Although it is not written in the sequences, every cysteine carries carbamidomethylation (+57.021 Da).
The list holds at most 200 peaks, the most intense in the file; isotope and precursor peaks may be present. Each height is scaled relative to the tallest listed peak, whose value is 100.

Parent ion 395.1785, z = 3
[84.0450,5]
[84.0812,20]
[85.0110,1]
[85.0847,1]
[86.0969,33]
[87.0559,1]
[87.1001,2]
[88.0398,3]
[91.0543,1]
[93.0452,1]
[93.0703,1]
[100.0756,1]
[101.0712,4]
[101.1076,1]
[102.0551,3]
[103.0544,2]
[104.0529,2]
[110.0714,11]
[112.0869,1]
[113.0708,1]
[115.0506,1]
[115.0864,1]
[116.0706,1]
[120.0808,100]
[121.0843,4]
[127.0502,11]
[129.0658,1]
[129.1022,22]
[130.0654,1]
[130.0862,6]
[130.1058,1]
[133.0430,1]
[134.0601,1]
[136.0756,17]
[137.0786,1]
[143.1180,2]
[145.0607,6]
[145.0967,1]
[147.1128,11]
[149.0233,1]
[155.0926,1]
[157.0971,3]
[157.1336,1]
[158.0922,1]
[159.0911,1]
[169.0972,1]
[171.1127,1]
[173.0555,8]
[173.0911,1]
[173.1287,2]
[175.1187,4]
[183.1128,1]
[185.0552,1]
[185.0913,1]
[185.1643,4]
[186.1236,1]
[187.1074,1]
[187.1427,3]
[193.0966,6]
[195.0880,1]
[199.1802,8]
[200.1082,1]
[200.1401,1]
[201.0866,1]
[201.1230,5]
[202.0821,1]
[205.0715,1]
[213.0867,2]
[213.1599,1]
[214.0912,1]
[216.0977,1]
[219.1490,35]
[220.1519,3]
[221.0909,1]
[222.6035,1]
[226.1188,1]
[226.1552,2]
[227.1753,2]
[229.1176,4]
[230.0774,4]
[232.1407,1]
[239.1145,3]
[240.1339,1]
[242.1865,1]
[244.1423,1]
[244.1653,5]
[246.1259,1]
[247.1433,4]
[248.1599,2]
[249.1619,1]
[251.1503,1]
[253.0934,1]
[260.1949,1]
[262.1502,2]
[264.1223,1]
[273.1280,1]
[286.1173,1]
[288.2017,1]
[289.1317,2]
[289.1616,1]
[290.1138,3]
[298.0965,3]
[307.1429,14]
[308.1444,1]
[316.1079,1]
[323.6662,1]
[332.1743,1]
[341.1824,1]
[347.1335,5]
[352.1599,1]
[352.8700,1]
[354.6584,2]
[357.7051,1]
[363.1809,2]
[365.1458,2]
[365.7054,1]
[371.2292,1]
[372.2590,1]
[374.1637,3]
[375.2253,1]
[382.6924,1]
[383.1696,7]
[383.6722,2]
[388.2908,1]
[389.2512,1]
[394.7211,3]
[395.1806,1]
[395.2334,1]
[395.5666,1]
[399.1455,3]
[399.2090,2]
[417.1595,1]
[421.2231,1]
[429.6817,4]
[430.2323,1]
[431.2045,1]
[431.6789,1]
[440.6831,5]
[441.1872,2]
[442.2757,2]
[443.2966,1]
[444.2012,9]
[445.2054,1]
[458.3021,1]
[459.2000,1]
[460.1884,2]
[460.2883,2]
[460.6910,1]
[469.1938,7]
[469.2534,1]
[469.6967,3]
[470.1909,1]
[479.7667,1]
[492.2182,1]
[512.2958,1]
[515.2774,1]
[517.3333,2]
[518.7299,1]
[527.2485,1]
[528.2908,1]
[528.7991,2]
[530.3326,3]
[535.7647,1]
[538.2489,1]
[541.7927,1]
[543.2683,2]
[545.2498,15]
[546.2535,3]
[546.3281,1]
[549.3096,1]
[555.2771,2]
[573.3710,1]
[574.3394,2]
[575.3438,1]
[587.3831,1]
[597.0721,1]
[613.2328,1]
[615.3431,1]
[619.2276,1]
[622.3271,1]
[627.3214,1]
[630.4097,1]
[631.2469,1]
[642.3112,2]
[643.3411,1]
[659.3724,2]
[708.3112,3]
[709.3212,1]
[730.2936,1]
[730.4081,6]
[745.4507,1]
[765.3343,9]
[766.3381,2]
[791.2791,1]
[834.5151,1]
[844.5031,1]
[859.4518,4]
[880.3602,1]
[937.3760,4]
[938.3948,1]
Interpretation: FVGDGYTHCK, 0.99
Theoretical neutral mass: 1182.5128 Da
Mass error: +0.7 ppm
Matched intensity: 61%
Organism: Arabidopsis thaliana
Neutral mass: 1182.514 Da
Labelled peaks: 84.0812 [imm K-17]; 85.0847 [imm K-17 isotope]; 88.0398 [imm D]; 101.1076 [imm K]; 110.0714 [imm H]; 120.0808 [imm F]; 121.0843 [imm F isotope]; 129.1022 [y1-18]; 130.0862 [y1-17]; 130.1058 [y1-18 isotope]; 133.0430 [imm C(cam)]; 136.0756 [imm Y]; 137.0786 [imm Y isotope]; 145.0607 [internal-GD-28]; 147.1128 [y1]; 157.0971 [internal-VG]; 173.0555 [internal-GD]; 193.0966 [internal-GY-28]; 219.1490 [a2]; 220.1519 [a2 isotope]; 221.0909 [internal-GY]; 222.6035 [y3(2+)]; 230.0774 [internal-GDG]; 239.1145 [internal-TH]; 247.1433 [b2]; 264.1223 [y4-18(2+)]; 273.1280 [y4(2+)]; 289.1317 [y2-18]; 290.1138 [y2-17]; 298.0965 [internal-HC]; 307.1429 [y2]; 308.1444 [y2 isotope]; 354.6584 [y5(2+)]; 374.1637 [y6-18(2+)]; 383.1696 [y6(2+)]; 383.6722 [y6(2+) isotope]; 395.1806 [p(3+)]; 399.1455 [internal-THC]; 431.6789 [y7-18(2+)]; 440.6831 [y7(2+)]; 441.1872 [y7(2+) isotope]; 444.2012 [y3]; 445.2054 [y3 isotope]; 459.2000 [internal-GYTH]; 460.1884 [y8-18(2+)]; 460.6910 [y8-18(2+) isotope]; 469.1938 [y8(2+)]; 469.6967 [y8(2+) isotope]; 470.1909 [y8(2+) 2nd isotope]; 518.7299 [y9(2+)]; 545.2498 [y4]; 546.2535 [y4 isotope]; 708.3112 [y5]; 709.3212 [y5 isotope]; 765.3343 [y6]; 766.3381 [y6 isotope]; 880.3602 [y7]; 937.3760 [y8]; 938.3948 [y8 isotope]

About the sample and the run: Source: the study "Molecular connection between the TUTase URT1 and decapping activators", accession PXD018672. Sample species: Arabidopsis thaliana.